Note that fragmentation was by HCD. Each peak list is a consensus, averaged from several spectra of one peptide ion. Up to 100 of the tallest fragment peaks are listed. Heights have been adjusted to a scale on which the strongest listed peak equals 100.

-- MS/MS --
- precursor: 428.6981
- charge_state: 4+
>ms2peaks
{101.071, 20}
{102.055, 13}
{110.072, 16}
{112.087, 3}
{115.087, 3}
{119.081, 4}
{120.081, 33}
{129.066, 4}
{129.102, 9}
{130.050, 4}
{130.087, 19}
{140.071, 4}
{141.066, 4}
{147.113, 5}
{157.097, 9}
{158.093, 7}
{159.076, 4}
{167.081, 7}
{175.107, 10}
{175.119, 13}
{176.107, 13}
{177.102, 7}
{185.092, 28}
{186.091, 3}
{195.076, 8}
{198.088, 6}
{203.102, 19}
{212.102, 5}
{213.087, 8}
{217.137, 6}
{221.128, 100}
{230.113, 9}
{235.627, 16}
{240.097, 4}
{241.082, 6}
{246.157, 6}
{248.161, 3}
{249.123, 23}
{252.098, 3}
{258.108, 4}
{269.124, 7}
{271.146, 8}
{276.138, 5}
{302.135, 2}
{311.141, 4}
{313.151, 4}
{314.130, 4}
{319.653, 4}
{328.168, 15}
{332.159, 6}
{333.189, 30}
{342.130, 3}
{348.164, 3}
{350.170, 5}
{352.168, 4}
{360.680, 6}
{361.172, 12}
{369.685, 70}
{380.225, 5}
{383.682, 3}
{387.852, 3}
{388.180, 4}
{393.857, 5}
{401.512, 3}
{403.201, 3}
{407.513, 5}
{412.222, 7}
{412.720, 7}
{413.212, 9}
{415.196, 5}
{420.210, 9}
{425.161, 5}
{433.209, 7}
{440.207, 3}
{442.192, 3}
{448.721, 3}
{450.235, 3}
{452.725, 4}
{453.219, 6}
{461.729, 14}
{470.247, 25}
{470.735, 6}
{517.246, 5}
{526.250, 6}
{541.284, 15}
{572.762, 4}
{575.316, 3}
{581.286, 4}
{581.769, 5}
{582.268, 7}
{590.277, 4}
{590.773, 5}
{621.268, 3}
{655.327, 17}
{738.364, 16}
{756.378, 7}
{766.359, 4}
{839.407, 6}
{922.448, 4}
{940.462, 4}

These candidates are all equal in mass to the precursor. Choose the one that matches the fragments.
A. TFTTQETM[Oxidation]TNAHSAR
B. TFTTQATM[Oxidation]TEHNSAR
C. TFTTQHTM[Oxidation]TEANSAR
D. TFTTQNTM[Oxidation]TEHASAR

Selected: A, TFTTQETM[Oxidation]TNAHSAR.

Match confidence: 0.99
Peaks accounted for: 175.119 (y1) | 246.157 (y2) | 333.189 (y3) | 470.247 (y4) | 235.627 (y4^2) | 541.284 (y5) | 271.146 (y5^2) | 655.327 (y6) | 328.168 (y6^2) | 756.378 (y7) | 249.123 (b2) | 350.170 (b3) | 158.093 (y1-NH3) | 453.219 (y4-NH3) | 319.653 (y6-NH3^2) | 738.364 (y7-H2O) | 369.685 (y7-H2O^2) | 839.407 (y8-CH4SO) | 940.462 (y9-CH4SO) | 332.159 (b3-H2O) | 433.209 (b4-H2O) | 221.128 (a2) | 141.066 (internal SA-H2O) | 159.076 (internal SA) | 175.107 (internal TT-CO) | 185.092 (internal TT-H2O) | 186.091 (internal NA) | 203.102 (internal TT) | 212.102 (internal TQ-H2O) | 230.113 (internal TQ) | 240.097 (internal QE-H2O) | 258.108 (internal QE) | 101.071 (imm Q) | 102.055 (imm E) | 110.072 (imm H) | 112.087 (imm R-NH3) | 120.081 (imm F)